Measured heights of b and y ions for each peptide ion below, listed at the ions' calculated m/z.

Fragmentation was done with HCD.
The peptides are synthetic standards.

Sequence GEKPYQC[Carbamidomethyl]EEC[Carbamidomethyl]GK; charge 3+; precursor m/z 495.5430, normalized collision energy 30
147.1128	12	y1
187.0713	38	b2
204.1343	26	y2
352.1741	17	b6²⁺
364.1649	45	y3
391.6440	12	y6²⁺
493.2075	49	y4
575.2824	37	b5
585.7313	28	y9²⁺
622.2501	68	y5
649.7788	85	y10²⁺
703.3409	17	b6
782.2808	100	y6

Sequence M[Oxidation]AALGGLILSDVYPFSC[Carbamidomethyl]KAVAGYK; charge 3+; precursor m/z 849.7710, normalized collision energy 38
147.1128	11	y1
219.0798	100	b2
290.1169	60	b3
310.1761	4	y2
367.1976	5	y3
403.2010	6	b4
438.2347	12	y4
492.2526	2	y9²⁺
517.2439	5	b6
537.3031	7	y5
565.7868	3	y10²⁺
608.3402	11	y6
614.3132	13	y11²⁺
630.3279	10	b7
695.8448	4	y12²⁺
736.4352	6	y7
743.4120	9	b8
896.4658	7	y8
983.4979	14	y9
1130.5663	6	y10
1227.6190	38	y11
1390.6824	11	y12
1489.7509	3	y13
1604.7777	2	y14
1691.8098	4	y15

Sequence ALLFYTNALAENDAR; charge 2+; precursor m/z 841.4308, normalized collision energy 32
175.1190	13	y1
185.1284	61	b2
246.1561	52	y2
298.2125	53	b3
361.1830	4	y3
445.2809	8	b4
475.2259	17	y4
604.2686	19	y5
675.3057	53	y6
788.3897	50	y7
859.4268	33	y8
894.4720	4	b8
973.4697	52	y9
1074.5175	100	y10
1237.5808	86	y11
1384.6492	49	y12
1497.7333	10	y13

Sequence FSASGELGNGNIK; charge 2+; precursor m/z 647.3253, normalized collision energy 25
147.1128	14	y1
235.1077	54	b2
260.1969	6	y2
306.1448	14	b3
358.2085	1	y7²⁺
374.2398	3	y3
393.1768	21	b4
422.7298	1	y8²⁺
431.2613	13	y4
450.1983	4	b5
451.2405	3	y9²⁺
494.7565	11	y10²⁺
530.2751	33	y11²⁺
545.3042	14	y5
573.7911	13	y12²⁺
579.2409	13	b6
602.3256	100	y6
692.3250	13	b7
715.4097	63	y7
749.3464	2	b8
844.4523	23	y8
863.3893	2	b9
901.4738	73	y9
920.4108	1	b10
988.5058	80	y10
1034.4537	2	b11
1059.5430	60	y11
1146.5750	20	y12

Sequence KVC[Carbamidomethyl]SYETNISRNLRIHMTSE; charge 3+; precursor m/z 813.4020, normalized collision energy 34
148.0604	4	y1
228.1707	9	b2
235.0925	4	y2
336.1401	1	y3
388.2013	3	b3
467.1806	1	y4
475.2333	1	b4
604.2396	7	y5
628.8300	2	y10²⁺
672.3461	1	y11²⁺
717.3236	2	y6
728.8881	2	y12²⁺
783.3907	1	b13²⁺
785.9095	2	y13²⁺
836.4334	17	y14²⁺
861.4412	2	b14²⁺
873.4247	4	y7
900.9547	9	y15²⁺
982.4863	13	y16²⁺
986.5088	3	y8
986.5127	3	b16²⁺
1026.0023	32	y17²⁺
1052.0330	2	b17²⁺
1100.5518	2	y9
1106.0177	100	y18²⁺
1155.5519	40	y19²⁺

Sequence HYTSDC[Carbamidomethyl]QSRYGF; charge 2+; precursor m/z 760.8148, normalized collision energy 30
166.0863	2	y1
223.1077	2	y2
301.1295	95	b2
386.1711	2	y3
402.1772	6	b3
459.2003	1	y7²⁺
542.2722	5	y4
568.2329	7	b9²⁺
604.2361	6	b5
629.3042	6	y5
649.7646	2	b10²⁺
678.2753	6	b11²⁺
692.2853	2	y11²⁺
757.3628	4	y6
764.2668	2	b6
892.3254	2	b7
917.3934	29	y7
1032.4204	9	y8
1119.4524	27	y9
1220.5001	100	y10
1383.5634	45	y11

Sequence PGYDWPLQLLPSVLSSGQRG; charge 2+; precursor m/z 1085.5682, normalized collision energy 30
155.0815	14	b2
318.1448	10	b3
433.1718	52	b4
504.2525	5	y5
619.2511	27	b5
704.3686	13	y7
829.3879	5	b7
869.4860	5	y16²⁺
957.4465	5	b8
987.5218	100	y10
1070.5305	6	b9
1100.6058	42	y11
1183.6146	9	b10
1213.6899	25	y12
1341.7485	12	y13
1454.8325	11	y14
1551.8854	70	y15